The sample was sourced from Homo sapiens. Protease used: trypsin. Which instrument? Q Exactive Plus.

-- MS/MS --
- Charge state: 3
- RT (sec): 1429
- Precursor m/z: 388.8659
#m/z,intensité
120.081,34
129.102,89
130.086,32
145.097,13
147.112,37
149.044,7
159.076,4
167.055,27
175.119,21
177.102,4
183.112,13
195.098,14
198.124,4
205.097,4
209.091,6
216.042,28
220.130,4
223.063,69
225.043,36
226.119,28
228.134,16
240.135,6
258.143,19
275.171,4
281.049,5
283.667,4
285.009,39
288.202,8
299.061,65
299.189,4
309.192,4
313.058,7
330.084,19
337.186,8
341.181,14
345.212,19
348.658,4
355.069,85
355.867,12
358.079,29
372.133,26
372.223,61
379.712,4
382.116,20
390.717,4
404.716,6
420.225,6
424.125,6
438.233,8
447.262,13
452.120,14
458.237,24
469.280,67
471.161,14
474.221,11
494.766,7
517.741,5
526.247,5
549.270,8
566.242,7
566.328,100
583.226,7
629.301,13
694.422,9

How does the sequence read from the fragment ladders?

The uncharged mass of the precursor at m/z 388.8659 (3+) is 1163.576 Da.

Series: y; read from: C-terminus; start: water plus a proton (19.018):
y1 147.112: +128.094 = K
y2 275.171: +128.059 = Q
y3 372.223: +97.052 = P
y4 469.280: +97.057 = P
y5 566.328: +97.048 = P
y6 694.422: +128.094 = K
MH+ exceeds the last y ion by 470.16, corresponding to residues left unassigned

Stepping through the b ions from the N-terminus, beginning from a proton (1.007):
b2 228.134: +227.127 = maybe A + R, or L/I + N, or Q + V; order not shown
b3 471.161: +243.027 = Y(+79.97)

Reading, N- to C-terminus: [gap 227.127]Y(ph)KPPPQK (unresolved stretches are given as masses).

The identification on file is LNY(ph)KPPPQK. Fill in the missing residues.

Gap 227.127 -> LN (227.127)
Total: 1163.574 Da calculated, 1163.576 Da from the precursor.

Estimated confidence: 0.99
Explained peaks: y1-H2O = 129.102, y1-NH3 = 130.086, y1 = 147.112, immonium Y(ph) = 216.042, b2 = 228.134, y2-NH3 = 258.143, y2 = 275.171, y5 2+ = 283.667, b5 2+ = 348.658, y3 = 372.223, int. PPPQ = 420.225, y4 = 469.280, b3 = 471.161, y8-NH3 2+ = 517.741, y8 2+ = 526.247, y5 = 566.328, int. NY(ph)KP = 583.226, y6 = 694.422